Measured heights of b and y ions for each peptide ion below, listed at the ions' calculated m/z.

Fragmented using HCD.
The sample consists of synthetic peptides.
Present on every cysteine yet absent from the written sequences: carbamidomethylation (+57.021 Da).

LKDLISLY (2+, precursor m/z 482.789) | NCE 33
182.081,100 "y1"
242.186,6 "b2"
295.165,16 "y2"
357.213,17 "b3"
382.197,4 "y3"
470.297,16 "b4"
583.381,8 "b5"
670.413,28 "b6"
783.497,9 "b7"
851.487,5 "y7"

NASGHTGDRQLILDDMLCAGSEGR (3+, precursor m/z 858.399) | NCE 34
175.119,60 "y1"
186.087,31 "b2"
232.140,43 "y2"
448.215,20 "y4"
505.237,54 "y5"
512.731,34 "b10 2+"
568.247,14 "b6"
569.273,49 "b11 2+"
576.274,46 "y6"
625.815,26 "b12 2+"
736.304,100 "y7"
797.384,46 "b15 2+"
849.388,71 "y8"
917.451,34 "y16 2+"
980.429,49 "y9"
999.462,14 "b18 2+"
1003.475,14 "y18 2+"
1053.999,54 "y19 2+"
1095.456,51 "y10"
1122.528,23 "y20 2+"
1137.540,20 "b11"
1151.039,23 "y21 2+"
1194.555,29 "y22 2+"
1210.483,63 "y11"
1323.567,49 "y12"

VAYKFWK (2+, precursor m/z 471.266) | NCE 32
147.113,100 "y1"
171.113,35 "b2"
333.192,35 "y2"
386.213,20 "y5 2+"
421.732,15 "y6 2+"
480.261,61 "y3"
608.355,28 "y4"
771.419,65 "y5"
795.419,6 "b6"
842.456,52 "y6"

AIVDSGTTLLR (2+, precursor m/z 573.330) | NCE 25
175.119,5 "y1"
185.128,100 "b2"
284.197,19 "b3"
288.203,5 "y2"
399.224,7 "b4"
401.287,3 "y3"
481.269,20 "y9 2+"
486.256,4 "b5"
502.335,6 "y4"
537.811,2 "y10 2+"
603.382,6 "y5"
660.404,19 "y6"
747.436,29 "y7"
862.463,55 "y8"
961.531,62 "y9"

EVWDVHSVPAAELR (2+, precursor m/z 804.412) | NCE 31
175.119,19 "y1"
229.118,14 "b2"
288.203,15 "y2"
415.198,2 "b3"
417.246,3 "y3"
488.283,2 "y4"
490.270,28 "y9 2+"
530.225,31 "b4"
539.804,10 "y10 2+"
559.320,4 "y5"
597.317,8 "y11 2+"
629.293,12 "b5"
656.373,100 "y6"
690.357,33 "y12 2+"
739.891,6 "y13 2+"
755.441,28 "y7"
766.352,17 "b6"
842.473,86 "y8"
853.384,12 "b7"
952.452,13 "b8"
979.532,90 "y9"
1078.600,11 "y10"
1193.627,14 "y11"
1320.622,2 "b12"
1379.707,4 "y12"

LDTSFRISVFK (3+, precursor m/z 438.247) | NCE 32
147.113,100 "y1"
197.128,3 "y3 2+"
229.118,36 "b2"
294.181,86 "y2"
330.166,1 "b3"
375.237,1 "y6 2+"
393.250,6 "y3"
448.771,8 "y7 2+"
480.282,8 "y4"
492.287,20 "y8 2+"
542.811,83 "y9 2+"
593.366,6 "y5"
600.325,92 "y10 2+"
720.367,5 "b6"
749.467,4 "y6"
896.535,8 "y7"
920.484,2 "b8"
983.567,14 "y8"
1019.552,2 "b9"

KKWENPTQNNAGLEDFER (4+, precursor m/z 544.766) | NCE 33
129.102,100 "b2 2+"
175.119,73 "y1"
226.119,10 "y3 2+"
257.197,4 "b2"
304.162,20 "y2"
338.179,3 "b8 3+"
343.685,4 "b5 2+"
376.193,3 "b9 3+"
392.211,3 "b6 2+"
404.695,2 "y6 2+"
414.207,12 "b10 3+"
437.886,9 "b11 3+"
442.735,17 "b7 2+"
451.230,62 "y3"
506.764,26 "b8 2+"
563.786,36 "b9 2+"
566.257,61 "y4"
572.319,7 "b4"
620.807,35 "b10 2+"
656.326,7 "b11 2+"
683.320,2 "y17 3+"
684.836,21 "b12 2+"
686.362,12 "b5"
695.299,90 "y5"
741.378,4 "b13 2+"
808.384,17 "y6"
865.405,62 "y7"
884.462,3 "b7"
936.442,7 "y8"

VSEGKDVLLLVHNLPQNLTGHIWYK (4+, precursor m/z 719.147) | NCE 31
147.113,56 "y1"
187.108,28 "b2"
310.176,24 "y2"
373.703,4 "y5 2+"
402.214,12 "y6 2+"
452.737,20 "y7 2+"
468.933,4 "b13 3+"
471.269,8 "b9 2+"
496.255,44 "y3"
501.267,12 "b5"
509.279,12 "y8 2+"
566.301,8 "y9 2+"
574.302,8 "y14 3+"
577.345,12 "b11 2+"
607.325,12 "y15 3+"
609.340,28 "y4"
616.294,12 "b6"
645.874,16 "b12 2+"
678.857,36 "y11 2+"
682.714,8 "y17 3+"
702.896,48 "b13 2+"
715.362,32 "b7"
735.399,12 "y12 2+"
746.398,32 "y5"
759.438,100 "b14 2+"
792.420,16 "y13 2+"
793.445,12 "b22 3+"
803.420,60 "y6"
807.964,8 "b15 2+"
828.446,32 "b8"
855.471,12 "b23 3+"
860.950,28 "y14 2+"
871.994,32 "b16 2+"
904.468,88 "y7"
910.484,24 "y15 2+"
925.504,8 "y24 3+"
929.015,28 "b17 2+"
941.530,36 "b9"
1017.552,20 "y8"
1054.614,16 "b10"
1064.592,8 "b20 2+"
1131.595,20 "y9"
1153.683,16 "b11"
1356.706,16 "y11"

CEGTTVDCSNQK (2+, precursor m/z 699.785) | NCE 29
147.113,7 "y1"
275.171,6 "y2"
290.081,74 "b2"
347.102,39 "b3"
389.214,10 "y3"
448.150,19 "b4"
476.246,14 "y4"
549.197,4 "b5"
636.277,35 "y5"
648.266,3 "b6"
751.304,87 "y6"
763.293,3 "b7"
850.372,49 "y7"
951.420,70 "y8"
1052.468,24 "y9"
1109.489,100 "y10"
1238.532,7 "y11"

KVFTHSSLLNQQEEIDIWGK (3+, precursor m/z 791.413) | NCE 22
204.134,67 "y2"
390.214,67 "y3"
564.314,33 "b10 2+"
628.343,67 "b11 2+"
680.331,33 "y11 2+"
692.373,100 "b12 2+"
756.894,67 "b13 2+"
821.415,67 "b14 2+"
860.451,33 "y7"
877.957,33 "b15 2+"
989.494,100 "y8"
992.013,67 "b17 2+"
1013.578,67 "b9"
1085.052,33 "b18 2+"
1117.552,67 "y9"
1359.654,33 "y11"

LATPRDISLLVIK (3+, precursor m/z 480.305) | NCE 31
147.113,27 "y1"
185.128,33 "b2"
260.197,32 "y2"
286.176,3 "b3"
359.265,11 "y3"
427.740,2 "b8 2+"
472.349,13 "y4"
484.282,4 "b9 2+"
577.369,41 "y10 2+"
585.433,9 "y5"
627.893,91 "y11 2+"
663.411,100 "y12 2+"
672.465,5 "y6"
767.441,1 "b7"
854.473,7 "b8"
967.557,13 "b9"
1179.710,5 "b11"

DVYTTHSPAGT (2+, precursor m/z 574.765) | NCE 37
120.066,100 "y1"
177.087,51 "y2"
215.103,95 "b2"
248.124,2 "y3"
345.177,71 "y4"
378.166,14 "b3"
432.209,48 "y5"
451.206,3 "b8 2+"
479.214,6 "b4"
515.235,3 "b10 2+"
569.268,32 "y6"
580.261,3 "b5"
670.315,21 "y7"
717.320,16 "b6"
771.363,32 "y8"
804.352,44 "b7"
901.405,8 "b8"
934.427,36 "y9"
972.442,13 "b9"
1029.464,3 "b10"